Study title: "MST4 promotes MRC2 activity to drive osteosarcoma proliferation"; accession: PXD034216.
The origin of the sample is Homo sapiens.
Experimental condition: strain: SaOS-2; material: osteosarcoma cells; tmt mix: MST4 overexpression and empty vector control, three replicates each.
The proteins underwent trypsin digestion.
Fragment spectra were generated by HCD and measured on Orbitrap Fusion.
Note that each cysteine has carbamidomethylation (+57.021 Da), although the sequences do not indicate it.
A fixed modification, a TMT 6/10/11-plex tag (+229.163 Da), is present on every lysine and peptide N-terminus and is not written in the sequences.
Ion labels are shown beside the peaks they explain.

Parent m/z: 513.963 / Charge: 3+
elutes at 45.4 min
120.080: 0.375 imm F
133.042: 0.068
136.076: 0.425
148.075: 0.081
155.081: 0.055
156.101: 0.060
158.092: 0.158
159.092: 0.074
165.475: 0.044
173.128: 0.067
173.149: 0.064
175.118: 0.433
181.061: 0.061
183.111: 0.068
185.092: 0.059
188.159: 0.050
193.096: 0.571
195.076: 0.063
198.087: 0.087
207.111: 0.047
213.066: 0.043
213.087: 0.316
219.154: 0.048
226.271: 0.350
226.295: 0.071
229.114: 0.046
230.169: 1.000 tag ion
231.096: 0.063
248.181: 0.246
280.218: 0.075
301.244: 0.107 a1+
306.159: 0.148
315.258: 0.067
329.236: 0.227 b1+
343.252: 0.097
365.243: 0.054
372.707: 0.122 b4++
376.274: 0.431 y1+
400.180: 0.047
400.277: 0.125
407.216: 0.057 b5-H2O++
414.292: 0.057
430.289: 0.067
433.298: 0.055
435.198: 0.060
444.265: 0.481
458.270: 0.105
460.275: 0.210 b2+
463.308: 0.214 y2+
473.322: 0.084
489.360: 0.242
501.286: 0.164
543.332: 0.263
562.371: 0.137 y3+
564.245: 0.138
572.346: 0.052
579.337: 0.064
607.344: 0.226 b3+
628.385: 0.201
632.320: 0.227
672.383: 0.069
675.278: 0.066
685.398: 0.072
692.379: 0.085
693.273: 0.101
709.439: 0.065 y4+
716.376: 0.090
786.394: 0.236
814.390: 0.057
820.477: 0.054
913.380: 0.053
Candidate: VMFHSFVSK
Assignment confidence: very high
Alternatives: n/a
Share of listed intensity explained: 30%
Order not fixed by the main ion series: none